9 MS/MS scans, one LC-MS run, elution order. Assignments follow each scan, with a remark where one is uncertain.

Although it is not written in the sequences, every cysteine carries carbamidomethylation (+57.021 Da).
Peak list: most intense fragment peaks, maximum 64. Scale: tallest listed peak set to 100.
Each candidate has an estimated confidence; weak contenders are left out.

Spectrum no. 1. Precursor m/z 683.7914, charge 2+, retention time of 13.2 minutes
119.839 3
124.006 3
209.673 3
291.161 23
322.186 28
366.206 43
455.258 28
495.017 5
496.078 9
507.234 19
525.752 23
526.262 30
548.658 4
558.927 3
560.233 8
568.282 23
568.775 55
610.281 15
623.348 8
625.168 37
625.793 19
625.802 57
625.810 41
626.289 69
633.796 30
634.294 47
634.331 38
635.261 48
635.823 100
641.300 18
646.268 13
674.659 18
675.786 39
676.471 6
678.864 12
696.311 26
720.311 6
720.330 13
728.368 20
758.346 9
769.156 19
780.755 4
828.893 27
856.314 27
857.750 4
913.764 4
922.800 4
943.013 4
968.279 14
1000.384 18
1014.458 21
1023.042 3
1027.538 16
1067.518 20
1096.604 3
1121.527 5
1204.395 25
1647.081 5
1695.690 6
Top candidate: AQFPSTSGGSGY(ph)K 35%; or AQFPS(ph)TSGGSGYK 15%
Interpreted peaks, taking the likeliest candidate: {"b8-18": 758.35}

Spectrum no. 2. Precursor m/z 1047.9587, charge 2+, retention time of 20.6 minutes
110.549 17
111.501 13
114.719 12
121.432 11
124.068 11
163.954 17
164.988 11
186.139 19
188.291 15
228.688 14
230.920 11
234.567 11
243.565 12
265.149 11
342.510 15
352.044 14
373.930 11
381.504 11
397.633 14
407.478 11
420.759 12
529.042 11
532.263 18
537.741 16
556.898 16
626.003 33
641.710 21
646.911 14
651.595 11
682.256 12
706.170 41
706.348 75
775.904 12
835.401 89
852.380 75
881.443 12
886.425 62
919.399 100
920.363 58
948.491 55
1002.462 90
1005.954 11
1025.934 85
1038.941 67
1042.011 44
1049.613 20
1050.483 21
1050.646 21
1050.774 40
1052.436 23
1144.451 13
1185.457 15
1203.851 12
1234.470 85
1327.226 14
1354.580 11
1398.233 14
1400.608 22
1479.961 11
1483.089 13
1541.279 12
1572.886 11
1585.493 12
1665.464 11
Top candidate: TGVHHYS(ph)GNNIELGTACGK 80%; or TGVHHY(ph)SGNNIELGTACGK 5%
Source protein: Large ribosomal subunit protein eL30 (RPL30, P62888) | Species: Homo sapiens
Interpreted peaks, taking the likeliest candidate: {"b5": 532.26, "y7": 706.35, "y8": 835.40, "y16^2+": 919.40, "y9": 948.49, "precursor-18^2+": 1038.94, "y13": 1400.61}

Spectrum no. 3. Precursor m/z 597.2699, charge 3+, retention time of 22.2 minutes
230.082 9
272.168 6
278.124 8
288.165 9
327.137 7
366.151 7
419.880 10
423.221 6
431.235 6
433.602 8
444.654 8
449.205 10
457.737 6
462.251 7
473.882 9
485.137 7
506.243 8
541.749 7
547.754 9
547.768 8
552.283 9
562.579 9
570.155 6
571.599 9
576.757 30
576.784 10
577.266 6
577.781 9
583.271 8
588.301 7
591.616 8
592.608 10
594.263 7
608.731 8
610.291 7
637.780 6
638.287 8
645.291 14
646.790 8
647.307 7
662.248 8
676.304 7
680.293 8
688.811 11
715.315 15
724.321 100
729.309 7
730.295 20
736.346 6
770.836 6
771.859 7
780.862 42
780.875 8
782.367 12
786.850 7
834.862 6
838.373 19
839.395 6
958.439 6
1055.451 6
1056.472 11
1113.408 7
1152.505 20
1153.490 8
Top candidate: NDIASHPPVEGSY(ph)APR 99%
Chemical formula: C74H113N22O28P | Mass error: +2.6 ppm | Share of listed intensity explained: 47% | Source protein: Staphylococcal nuclease domain-containing protein 1 (SND1, Q7KZF4) | Species: Homo sapiens | Order taken from the database: P8-E10, G11-A14, P15-R16
Interpreted peaks: {"y2": 272.17, "internal PPVE": 423.22, "y10^2+": 576.76, "b12-17^2+": 594.26, "a6": 610.29, "b6": 638.29, "y11^2+": 645.29, "y12-17^2+": 680.29, "y12^2+": 688.81, "y13-18^2+": 715.32, "y13^2+": 724.32, "y6": 730.30, "y14-18^2+": 771.86, "y14^2+": 780.86, "y15^2+": 838.37, "y9": 1055.45, "y10": 1152.51}

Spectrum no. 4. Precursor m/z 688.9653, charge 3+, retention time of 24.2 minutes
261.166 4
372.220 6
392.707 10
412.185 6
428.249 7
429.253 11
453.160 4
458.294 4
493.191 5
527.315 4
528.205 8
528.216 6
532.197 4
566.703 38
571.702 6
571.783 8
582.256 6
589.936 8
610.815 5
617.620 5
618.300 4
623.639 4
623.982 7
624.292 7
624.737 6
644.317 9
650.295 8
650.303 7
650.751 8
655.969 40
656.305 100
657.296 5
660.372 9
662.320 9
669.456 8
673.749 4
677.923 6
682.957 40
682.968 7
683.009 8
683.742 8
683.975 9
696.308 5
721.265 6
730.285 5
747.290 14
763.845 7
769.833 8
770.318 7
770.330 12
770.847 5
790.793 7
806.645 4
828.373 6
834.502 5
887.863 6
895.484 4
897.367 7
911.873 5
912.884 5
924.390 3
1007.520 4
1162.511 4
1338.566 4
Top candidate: ERS(ph)PQS(ph)PGGNICHLGAPK 60%
Interpreted peaks: {"y4": 372.22, "b4-18": 532.20, "y12^2+": 610.82, "precursor-98^3+": 656.31, "precursor-18^3+": 682.96, "b6-98": 747.29, "b13^2+": 790.79, "y8": 895.48}

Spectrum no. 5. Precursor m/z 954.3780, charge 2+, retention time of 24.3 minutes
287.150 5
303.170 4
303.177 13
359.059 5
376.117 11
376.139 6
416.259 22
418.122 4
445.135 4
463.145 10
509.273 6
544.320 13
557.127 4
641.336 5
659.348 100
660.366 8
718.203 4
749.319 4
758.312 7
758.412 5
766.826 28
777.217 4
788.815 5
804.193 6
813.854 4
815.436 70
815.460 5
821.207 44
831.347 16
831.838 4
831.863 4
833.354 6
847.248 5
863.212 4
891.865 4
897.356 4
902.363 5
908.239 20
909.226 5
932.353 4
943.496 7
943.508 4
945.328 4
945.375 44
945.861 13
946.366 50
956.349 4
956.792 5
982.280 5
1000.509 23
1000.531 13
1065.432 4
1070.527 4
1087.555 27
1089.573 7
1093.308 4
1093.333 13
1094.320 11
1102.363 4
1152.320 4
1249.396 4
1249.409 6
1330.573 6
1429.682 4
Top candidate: DMESDY(ph)SGQGVDQLQR 99%
Chemical formula: C73H115N22O34PS | Mass error: +0.5 ppm | Share of listed intensity explained: 66% | Source protein: Thymidylate synthase (TYMS, P04818) | Species: Homo sapiens | Order taken from the database: D1-M2, Q15-R16
Interpreted peaks: {"y2": 303.18, "b3": 376.12, "y3": 416.26, "b4-18": 445.14, "b4": 463.15, "y4": 544.32, "y5-18": 641.34, "y5": 659.35, "y13-17^2+": 758.31, "y6": 758.41, "y13^2+": 766.83, "y7": 815.44, "b6": 821.21, "y14^2+": 831.35, "b7": 908.24, "y8": 943.50, "precursor-18^2+": 945.38, "precursor-17^2+": 945.86, "y9": 1000.51, "y10-17": 1070.53, "y10": 1087.56, "b9": 1093.31, "b11": 1249.41, "y11": 1330.57}

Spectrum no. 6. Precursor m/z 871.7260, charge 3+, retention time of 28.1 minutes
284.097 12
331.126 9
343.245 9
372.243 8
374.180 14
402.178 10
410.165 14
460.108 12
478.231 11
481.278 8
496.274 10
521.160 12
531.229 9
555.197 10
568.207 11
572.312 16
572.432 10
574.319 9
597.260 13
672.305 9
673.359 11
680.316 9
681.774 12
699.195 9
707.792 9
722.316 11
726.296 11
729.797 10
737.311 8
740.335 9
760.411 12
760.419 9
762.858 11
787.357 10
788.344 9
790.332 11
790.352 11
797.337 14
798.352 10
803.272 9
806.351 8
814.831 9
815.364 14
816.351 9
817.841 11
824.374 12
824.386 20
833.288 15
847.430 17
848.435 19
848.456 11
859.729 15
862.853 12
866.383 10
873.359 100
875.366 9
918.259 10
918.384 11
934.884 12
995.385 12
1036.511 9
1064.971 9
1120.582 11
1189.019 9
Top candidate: VTGTEGSSSTLVDY(ph)TSTSSTGGSPVR 50%
Interpreted peaks: {"y6": 572.31, "y7": 673.36, "y13-17^2+": 681.77, "b9-18": 788.34, "y15^2+": 797.34, "b9": 806.35, "y9": 847.43}

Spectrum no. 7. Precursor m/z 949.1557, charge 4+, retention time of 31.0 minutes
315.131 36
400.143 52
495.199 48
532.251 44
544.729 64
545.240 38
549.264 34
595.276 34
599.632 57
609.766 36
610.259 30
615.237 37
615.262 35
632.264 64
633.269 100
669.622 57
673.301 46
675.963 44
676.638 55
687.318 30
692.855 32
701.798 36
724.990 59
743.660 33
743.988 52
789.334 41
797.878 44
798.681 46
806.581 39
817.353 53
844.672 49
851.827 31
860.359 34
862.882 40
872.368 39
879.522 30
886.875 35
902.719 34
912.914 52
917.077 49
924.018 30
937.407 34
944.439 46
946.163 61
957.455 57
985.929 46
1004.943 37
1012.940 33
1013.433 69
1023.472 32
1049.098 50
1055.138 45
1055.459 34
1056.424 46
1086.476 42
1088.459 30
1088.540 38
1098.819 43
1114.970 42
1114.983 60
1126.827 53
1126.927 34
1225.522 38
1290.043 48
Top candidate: QGSGSSQPMEVQEGYGFGSGDDPY(ph)SSAEPHVSGVKR 60%
Interpreted peaks: {"b5-17": 400.14, "b7-17": 615.24, "b7": 632.26, "y21^3+": 743.66, "y21^3+ M+1": 743.99, "b9": 860.36, "y8": 879.52, "y25^3+": 902.72, "y19^2+": 1012.94, "y19^2+ M+1": 1013.43, "y20^2+": 1086.48, "b11": 1088.46, "y21^2+": 1114.98}

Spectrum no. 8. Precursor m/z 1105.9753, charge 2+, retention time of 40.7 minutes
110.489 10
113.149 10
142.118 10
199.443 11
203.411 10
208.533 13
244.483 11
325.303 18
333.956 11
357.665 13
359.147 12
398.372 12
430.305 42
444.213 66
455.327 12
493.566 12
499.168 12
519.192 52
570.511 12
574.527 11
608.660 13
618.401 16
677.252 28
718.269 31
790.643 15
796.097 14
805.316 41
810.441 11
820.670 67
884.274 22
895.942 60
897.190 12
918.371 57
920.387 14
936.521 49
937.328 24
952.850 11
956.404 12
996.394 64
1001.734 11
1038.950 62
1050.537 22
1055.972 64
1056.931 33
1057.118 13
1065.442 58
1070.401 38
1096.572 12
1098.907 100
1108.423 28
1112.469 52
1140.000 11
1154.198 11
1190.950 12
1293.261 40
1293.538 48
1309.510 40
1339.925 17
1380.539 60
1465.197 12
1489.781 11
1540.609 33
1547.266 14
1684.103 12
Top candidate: ISDLEICADEFPGSSATY(ph)R 90%
Chemical formula: C91H140N23O37PS | Mass error: +5.5 ppm | Share of listed intensity explained: 17% | Order taken from the database: I1-C7, D9-E10, P12-S14, S15-A16, T17-R19
Interpreted peaks: {"y3": 519.19, "y5": 677.25, "y8": 918.37, "y9": 1065.44, "y11": 1309.51, "y12": 1380.54}

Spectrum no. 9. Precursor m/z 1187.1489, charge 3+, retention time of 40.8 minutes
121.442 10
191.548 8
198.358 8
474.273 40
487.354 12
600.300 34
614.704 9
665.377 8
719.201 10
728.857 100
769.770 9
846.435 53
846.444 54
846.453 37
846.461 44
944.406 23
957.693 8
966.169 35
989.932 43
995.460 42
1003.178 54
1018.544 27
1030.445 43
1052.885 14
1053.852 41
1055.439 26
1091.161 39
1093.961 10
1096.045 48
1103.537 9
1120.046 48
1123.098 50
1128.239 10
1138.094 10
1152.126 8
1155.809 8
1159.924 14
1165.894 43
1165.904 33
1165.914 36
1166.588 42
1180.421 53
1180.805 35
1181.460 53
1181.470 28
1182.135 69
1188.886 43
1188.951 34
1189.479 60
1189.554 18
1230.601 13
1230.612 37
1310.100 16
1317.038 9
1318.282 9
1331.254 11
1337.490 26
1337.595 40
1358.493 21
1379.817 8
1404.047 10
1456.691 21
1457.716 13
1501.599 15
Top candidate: DHGFEVASTS(ph)PEDES(ph)PGSNPEPDATPFQEGLR 65%; or DHGFEVASTS(ph)PEDESPGS(ph)NPEPDATPFQEGLR 15%
Interpreted peaks, taking the likeliest candidate: {"y4": 474.27, "y13^2+": 728.86, "y7": 846.44, "b9": 944.41, "y18^2+": 989.93, "y9": 1018.54, "precursor-17^3+": 1181.47, "y11": 1230.61, "b12": 1337.49, "y13": 1456.69}

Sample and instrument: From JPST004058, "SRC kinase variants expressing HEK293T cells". Organism of origin: Homo sapiens. Experimental condition: strain: HEK293T; material: cell lysate; extract: TiO2 phosphopeptide enrichment. The peptides result from digestion with trypsin.